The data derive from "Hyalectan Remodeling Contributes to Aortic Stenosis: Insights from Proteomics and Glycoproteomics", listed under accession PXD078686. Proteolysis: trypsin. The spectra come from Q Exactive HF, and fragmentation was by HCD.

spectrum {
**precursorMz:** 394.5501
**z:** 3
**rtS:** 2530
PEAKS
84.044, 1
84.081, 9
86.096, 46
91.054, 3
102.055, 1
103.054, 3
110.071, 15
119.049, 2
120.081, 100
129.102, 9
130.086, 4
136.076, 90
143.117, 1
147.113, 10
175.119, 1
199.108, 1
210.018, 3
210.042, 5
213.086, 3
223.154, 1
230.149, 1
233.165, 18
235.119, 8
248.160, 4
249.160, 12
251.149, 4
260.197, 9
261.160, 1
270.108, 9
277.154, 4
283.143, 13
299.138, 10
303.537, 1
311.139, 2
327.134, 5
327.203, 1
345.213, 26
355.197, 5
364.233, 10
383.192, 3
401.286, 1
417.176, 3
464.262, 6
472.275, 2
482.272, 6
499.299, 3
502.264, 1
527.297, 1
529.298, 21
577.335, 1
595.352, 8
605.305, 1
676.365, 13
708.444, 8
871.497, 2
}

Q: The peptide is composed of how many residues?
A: Number of residues: 9.

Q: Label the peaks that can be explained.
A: [(147.113, "y1 +K"), (248.160, "y2 +T"), (345.213, "y3 +P"), (482.272, "y4 +H"), (595.352, "y5 +I"), (708.444, "y6 +L"), (871.497, "y7 +Y"), (311.139, "b2 +FY"), (129.102, "y1-H2O"), (130.086, "y1-NH3"), (230.149, "y2-H2O"), (327.203, "y3-H2O"), (464.262, "y4-H2O"), (283.143, "a2"), (199.108, "int(PT)"), (223.154, "int(IH-CO)"), (235.119, "int(HP)"), (249.160, "int(YL-CO)"), (251.149, "int(IH)"), (277.154, "int(YL)"), (299.138, "int(YY-CO)"), (327.134, "int(YY)"), (364.233, "int(LIH)"), (527.297, "int(YLIH)"), (84.081, "imm. K-NH3"), (86.096, "imm. L/I"), (110.071, "imm. H"), (120.081, "imm. F"), (136.076, "imm. Y")]

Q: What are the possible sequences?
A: FYYLIHPTK
Match confidence: high, 99%